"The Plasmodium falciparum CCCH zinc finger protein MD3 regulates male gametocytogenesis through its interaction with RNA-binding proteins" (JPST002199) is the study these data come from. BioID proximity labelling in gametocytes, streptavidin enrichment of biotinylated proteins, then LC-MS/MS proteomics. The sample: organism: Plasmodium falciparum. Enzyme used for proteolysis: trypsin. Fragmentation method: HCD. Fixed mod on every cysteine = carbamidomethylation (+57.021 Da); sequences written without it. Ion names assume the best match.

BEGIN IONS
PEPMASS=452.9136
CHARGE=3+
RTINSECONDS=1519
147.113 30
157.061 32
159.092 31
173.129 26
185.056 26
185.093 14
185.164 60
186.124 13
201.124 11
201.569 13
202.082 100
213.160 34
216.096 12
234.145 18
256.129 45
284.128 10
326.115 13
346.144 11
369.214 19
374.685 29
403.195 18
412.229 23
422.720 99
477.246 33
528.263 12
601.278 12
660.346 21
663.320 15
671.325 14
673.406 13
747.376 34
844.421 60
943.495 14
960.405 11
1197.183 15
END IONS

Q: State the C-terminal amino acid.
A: Lysine, symbol K.

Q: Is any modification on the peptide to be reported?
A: No, nothing to report.

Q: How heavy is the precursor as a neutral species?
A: 1355.719 Da, found by subtracting 1.00728 from the m/z and multiplying the difference by 3.

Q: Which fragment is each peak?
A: 147.113 y1 | 412.229 y3 | 660.346 y5 | 747.376 y6 | 844.421 y7 | 422.720 y7^2 | 943.495 y8 | 202.082 b2 | 185.056 b2-NH3 | 284.128 b3-NH3 | 185.093 int(PS) | 185.164 int(VL-CO) | 213.160 int(VL)

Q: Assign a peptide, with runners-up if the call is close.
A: SNVLVPSTFHQK, probability 99%

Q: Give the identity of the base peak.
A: The peak at m/z 202.082 is b2: the first 2 residues (SN), charge 1+.

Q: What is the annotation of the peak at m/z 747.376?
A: You are looking at y6 at m/z 747.376, which corresponds to the last 6 residues (STFHQK), charge 1+.